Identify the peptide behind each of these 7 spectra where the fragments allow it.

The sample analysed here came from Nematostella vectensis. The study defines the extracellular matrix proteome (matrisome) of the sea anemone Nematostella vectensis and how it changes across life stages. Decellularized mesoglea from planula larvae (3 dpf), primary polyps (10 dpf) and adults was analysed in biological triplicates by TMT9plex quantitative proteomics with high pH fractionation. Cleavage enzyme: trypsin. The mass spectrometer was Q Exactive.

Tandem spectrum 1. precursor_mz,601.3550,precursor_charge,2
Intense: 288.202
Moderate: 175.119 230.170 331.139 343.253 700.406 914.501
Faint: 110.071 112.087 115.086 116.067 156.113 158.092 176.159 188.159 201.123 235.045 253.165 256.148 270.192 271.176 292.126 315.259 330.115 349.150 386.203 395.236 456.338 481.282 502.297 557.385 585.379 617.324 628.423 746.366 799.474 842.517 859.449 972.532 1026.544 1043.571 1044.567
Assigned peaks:
mz,ion
175.119,y1+ +R
288.202,y2+ +I
502.297,y4+ +VD
617.324,y5+ +D
746.366,y6+ +E
859.449,y7+ +L
343.253,b1+ +[+229.1629]-I
456.338,b2+ +L
585.379,b3+ +E
700.406,b4+ +D
799.474,b5+ +V
914.501,b6+ +D
158.092,y1-NH3+
270.192,y2-H2O+
271.176,y2-NH3+
386.203,y3-NH3+
315.259,a1+
557.385,a3+
112.087,immonium R-NH3
230.170,whole tag
Peptide call: [+229.1629]-ILEDVDIR (confident, 99%)
Mods: a TMT 6/10/11-plex tag on the N-terminus | Precursor error: +3.1 ppm

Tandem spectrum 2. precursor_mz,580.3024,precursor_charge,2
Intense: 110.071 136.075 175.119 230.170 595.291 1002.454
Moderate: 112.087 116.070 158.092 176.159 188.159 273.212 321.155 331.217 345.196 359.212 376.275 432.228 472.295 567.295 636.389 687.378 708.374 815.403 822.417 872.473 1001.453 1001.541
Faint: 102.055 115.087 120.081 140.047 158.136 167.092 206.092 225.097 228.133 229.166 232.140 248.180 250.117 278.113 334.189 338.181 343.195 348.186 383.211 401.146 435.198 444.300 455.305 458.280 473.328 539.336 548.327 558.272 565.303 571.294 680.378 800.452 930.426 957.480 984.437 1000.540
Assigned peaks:
mz,ion
175.119,y1+ +R
338.181,y2+ +Y
565.303,y4+ +LN
815.403,y6+ +SY
345.196,b1+ +[+229.1629]-D
432.228,b2+ +S
595.291,b3+ +Y
708.374,b4+ +L
822.417,b5+ +N
158.092,y1-NH3+
321.155,y2-NH3+
435.198,y3-NH3+
567.295,a3+
680.378,a4+
571.294,prec-H2O++
228.133,LN internal
250.117,NY-CO internal
278.113,NY internal
112.087,immonium R-NH3
136.075,immonium Y
230.170,whole tag
Peptide call: [+229.1629]-DSYLNYR (fairly confident, 85%)
Mods: a TMT 6/10/11-plex tag on the N-terminus | Precursor error: +2.6 ppm

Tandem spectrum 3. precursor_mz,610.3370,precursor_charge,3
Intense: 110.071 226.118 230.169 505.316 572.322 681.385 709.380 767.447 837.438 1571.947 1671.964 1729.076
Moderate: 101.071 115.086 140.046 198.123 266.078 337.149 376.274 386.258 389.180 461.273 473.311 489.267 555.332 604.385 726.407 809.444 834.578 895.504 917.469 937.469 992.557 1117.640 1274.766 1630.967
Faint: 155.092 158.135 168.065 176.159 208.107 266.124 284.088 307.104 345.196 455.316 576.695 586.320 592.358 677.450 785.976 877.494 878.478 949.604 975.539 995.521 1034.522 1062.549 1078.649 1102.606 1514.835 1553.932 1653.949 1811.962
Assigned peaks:
mz,ion
376.274,y1+ +K[+229.1629]
505.316,y2+ +E
604.385,y3+ +V
767.447,y4+ +Y
895.504,y5+ +Q
992.557,y6+ +P
345.196,b1+ +[+229.1629]-D
572.322,b3+ +NL
709.380,b4+ +H
837.438,b5+ +Q
1062.549,b7+ +PQ
877.494,y5-H2O+
878.478,y5-NH3+
975.539,y6-NH3+
1102.606,y7-H2O+
917.469,b6-NH3+
681.385,a4+
809.444,a5+
198.123,QP-CO internal
226.118,QP internal
266.124,HQ internal
389.180,PQY internal
101.071,immonium Q
110.071,immonium H
230.169,whole tag
Peptide call: [+229.1629]-DNLHQPQYVEK[+229.1629] (confident, 99%)
Mods: a TMT 6/10/11-plex tag on the N-terminus and a TMT 6/10/11-plex tag on K11 | Precursor error: +0.4 ppm

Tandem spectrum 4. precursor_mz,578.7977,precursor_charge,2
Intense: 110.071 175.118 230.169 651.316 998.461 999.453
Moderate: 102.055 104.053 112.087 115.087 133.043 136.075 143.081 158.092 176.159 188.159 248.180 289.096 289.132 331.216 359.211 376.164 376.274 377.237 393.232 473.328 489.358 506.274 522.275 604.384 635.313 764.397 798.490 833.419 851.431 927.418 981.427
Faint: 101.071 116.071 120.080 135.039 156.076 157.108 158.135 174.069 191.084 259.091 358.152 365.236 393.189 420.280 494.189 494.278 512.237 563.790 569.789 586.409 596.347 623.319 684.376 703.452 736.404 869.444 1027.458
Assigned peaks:
mz,ion
175.118,y1+ +R
393.189,y3+ +SM
506.274,y4+ +I
635.313,y5+ +E
393.232,b1+ +[+229.1629]-Y
522.275,b2+ +E
651.316,b3+ +E
764.397,b4+ +I
851.431,b5+ +S
157.108,y1-H2O+
158.092,y1-NH3+
289.132,y2-NH3+
376.164,y3-NH3+
833.419,b5-H2O+
365.236,a1+
494.278,a2+
623.319,a3+
736.404,a4+
569.789,prec-H2O++
102.055,immonium E
104.053,immonium M
112.087,immonium R-NH3
136.075,immonium Y
230.169,whole tag
Peptide call: [+229.1629]-YEEISMR (fairly confident, 85%)
Mods: a TMT 6/10/11-plex tag on the N-terminus | Precursor error: +1.0 ppm

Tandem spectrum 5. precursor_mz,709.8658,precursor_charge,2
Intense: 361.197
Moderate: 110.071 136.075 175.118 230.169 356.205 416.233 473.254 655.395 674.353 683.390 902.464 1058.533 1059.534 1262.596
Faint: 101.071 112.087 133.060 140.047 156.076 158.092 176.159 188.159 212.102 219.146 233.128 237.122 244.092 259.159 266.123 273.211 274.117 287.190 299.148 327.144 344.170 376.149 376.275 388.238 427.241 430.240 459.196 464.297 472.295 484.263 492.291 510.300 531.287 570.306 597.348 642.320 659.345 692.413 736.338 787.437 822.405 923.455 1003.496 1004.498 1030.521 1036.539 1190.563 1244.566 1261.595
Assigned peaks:
mz,ion
175.118,y1+ +R
361.197,y2+ +W
736.338,y5+ +PYD
1003.496,y8+ +GPL
287.190,b1+ +[+229.1629]-G
416.233,b2+ +E
473.254,b3+ +G
570.306,b4+ +P
683.390,b5+ +L
1058.533,b8+ +PYD
158.092,y1-NH3+
344.170,y2-NH3+
459.196,y3-NH3+
388.238,a2+
655.395,a5+
376.149,PYD internal
112.087,immonium R-NH3
136.075,immonium Y
230.169,whole tag
Peptide call: [+229.1629]-GEGPLPYDWR (fairly confident, 95%)
Mods: a TMT 6/10/11-plex tag on the N-terminus | Precursor error: -1.6 ppm

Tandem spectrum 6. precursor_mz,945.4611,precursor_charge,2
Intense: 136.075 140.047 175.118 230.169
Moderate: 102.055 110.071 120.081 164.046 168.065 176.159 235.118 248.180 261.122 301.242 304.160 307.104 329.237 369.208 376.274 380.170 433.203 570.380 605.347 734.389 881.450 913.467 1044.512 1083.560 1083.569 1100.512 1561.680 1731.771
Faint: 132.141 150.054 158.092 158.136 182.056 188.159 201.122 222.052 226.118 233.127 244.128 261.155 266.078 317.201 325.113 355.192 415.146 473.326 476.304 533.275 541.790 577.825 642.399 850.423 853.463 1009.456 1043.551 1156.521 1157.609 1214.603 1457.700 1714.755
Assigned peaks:
mz,ion
175.118,y1+ +R
304.160,y2+ +E
433.203,y3+ +E
1009.456,y8+
1156.521,y9+ +F
1561.680,y12+ +FEE
329.237,b1+ +[+229.1629]-V
476.304,b2+ +F
605.347,b3+ +E
734.389,b4+ +E
881.450,b5+ +F
1044.512,b6+ +Y
1157.609,b7+ +I
1457.700,b10+ +QGD
158.092,y1-NH3+
301.242,a1+
853.463,a5+
102.055,immonium E
120.081,immonium F
136.075,immonium Y
230.169,whole tag
Peptide call: [+229.1629]-VFEEFYIQGDEER (confident, 99%)
Mods: a TMT 6/10/11-plex tag on the N-terminus | Precursor error: +1.6 ppm

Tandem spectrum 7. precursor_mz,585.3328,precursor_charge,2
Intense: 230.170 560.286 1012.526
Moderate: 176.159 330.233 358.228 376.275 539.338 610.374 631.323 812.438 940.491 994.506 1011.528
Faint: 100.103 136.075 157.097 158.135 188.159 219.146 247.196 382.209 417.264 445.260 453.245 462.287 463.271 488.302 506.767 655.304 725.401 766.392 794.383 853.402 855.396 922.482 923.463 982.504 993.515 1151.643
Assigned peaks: nothing assigned
Peptide call: unidentified